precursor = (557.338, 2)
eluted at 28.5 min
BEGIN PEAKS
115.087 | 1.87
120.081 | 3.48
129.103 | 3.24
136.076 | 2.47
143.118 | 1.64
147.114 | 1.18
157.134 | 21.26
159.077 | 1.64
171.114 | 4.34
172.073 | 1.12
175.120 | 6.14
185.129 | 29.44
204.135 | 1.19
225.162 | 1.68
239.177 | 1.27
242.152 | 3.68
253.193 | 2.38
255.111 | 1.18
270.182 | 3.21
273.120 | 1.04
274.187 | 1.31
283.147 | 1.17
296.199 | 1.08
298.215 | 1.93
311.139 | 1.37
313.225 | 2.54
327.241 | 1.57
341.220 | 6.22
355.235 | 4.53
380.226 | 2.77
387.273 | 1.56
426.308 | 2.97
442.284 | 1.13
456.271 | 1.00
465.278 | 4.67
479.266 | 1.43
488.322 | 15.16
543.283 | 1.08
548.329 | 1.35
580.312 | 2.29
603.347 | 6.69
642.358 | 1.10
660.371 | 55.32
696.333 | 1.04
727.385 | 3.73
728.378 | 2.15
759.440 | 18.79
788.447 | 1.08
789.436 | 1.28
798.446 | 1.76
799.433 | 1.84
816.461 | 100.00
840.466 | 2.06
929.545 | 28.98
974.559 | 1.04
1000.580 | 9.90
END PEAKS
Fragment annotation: y1 +R = 175.120, y2 +V = 274.187, y3 +L = 387.273, y4 +T = 488.322, y5 +D = 603.347, y6 +G = 660.371, y7 +V = 759.440, y7^2 = 380.226, y8 +G = 816.461, y9 +I = 929.545, y9^2 = 465.278, y10 +A = 1000.580, b2 +LA = 185.129, b3 +I = 298.215, b4 +G = 355.235, y6-H2O = 642.358, y8-H2O = 798.446, y8-NH3 = 799.433, y9-H2O^2 = 456.271, a2 = 157.134, a4 = 327.241, p-H2O^2 = 548.329, int(IG-CO) = 143.118, int(IG) = 171.114, int(AIG) = 242.152, int(IGV) = 270.182, int(AIGV) = 341.220
Sequence: LAIGVGDTLVR, near certain
Mods: none
Bonds covered: 10 of 10
Source protein: Cystathionine beta-lyase (C3Y92_16230, A0A4P6HPS0)
Observed mass: 1112.661 Da
Probably co-isolated: NGTLFTFQGK, 2+, precursor 556.79. Ions: y1 = 147.114, b2 = 172.073, y2 = 204.135, b3 = 273.120, y4 = 479.266, y5 = 580.312, y6 = 727.385, y7 = 840.466

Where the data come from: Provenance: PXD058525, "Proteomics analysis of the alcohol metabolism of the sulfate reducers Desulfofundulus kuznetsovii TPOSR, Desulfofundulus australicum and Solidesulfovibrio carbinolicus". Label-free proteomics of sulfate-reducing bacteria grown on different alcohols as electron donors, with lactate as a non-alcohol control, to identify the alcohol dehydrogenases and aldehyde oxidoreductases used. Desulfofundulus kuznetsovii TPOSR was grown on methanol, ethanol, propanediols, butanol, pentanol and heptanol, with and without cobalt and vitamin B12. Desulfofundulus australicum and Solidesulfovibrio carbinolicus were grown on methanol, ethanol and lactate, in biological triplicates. The enzyme used for digestion was trypsin. Note that the data were acquired on Orbitrap Exploris 480 with HCD fragmentation.